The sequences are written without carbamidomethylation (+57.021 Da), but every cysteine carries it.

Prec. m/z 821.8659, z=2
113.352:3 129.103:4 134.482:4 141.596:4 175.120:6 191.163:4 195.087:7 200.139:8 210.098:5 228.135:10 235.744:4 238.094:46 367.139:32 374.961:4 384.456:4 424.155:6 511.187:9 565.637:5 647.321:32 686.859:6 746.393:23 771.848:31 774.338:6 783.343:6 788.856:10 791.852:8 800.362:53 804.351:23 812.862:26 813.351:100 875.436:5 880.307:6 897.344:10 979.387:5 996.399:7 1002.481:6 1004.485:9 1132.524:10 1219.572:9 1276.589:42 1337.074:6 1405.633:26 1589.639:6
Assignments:
175.12	y1 +R
647.32	y5
746.39	y6 +V
875.44	y7 +E
1004.49	y8 +E
1132.52	y9 +Q
1219.57	y10 +S
1276.59	y11 +G
1405.63	y12 +E
771.85	y13++ +H
238.09	b2 +[Carbamyl]-GH
367.14	b3 +E
424.16	b4 +G
511.19	b5 +S
897.34	b8 +QEE
996.40	b9 +V
880.31	b8-NH3
979.39	b9-NH3
210.10	a2
812.86	precursor-H2O++
813.35	precursor-NH3++
Putative IDs: {"[Carbamyl]-GHEGSQEEVGTQWR": "99%"}
Chemical formula: C67H99N23O26; Calculated monoisotopic mass: 1641.7132 Da; Error: +2.5 ppm; Matched intensity: 70%; Bonds covered: 10 of 13; Order not fixed by the main ion series: G10-W13

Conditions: Sample: Homo sapiens. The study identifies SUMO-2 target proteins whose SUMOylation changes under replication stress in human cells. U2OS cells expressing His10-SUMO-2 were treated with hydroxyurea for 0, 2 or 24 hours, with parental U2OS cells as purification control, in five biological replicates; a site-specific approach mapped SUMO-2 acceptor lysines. Sample details: strain: U2OS; treatment: hydroxyurea; time: 24 h; extract: His10-SUMO-2 conjugate purification (denaturing). Which fragmentation method? HCD.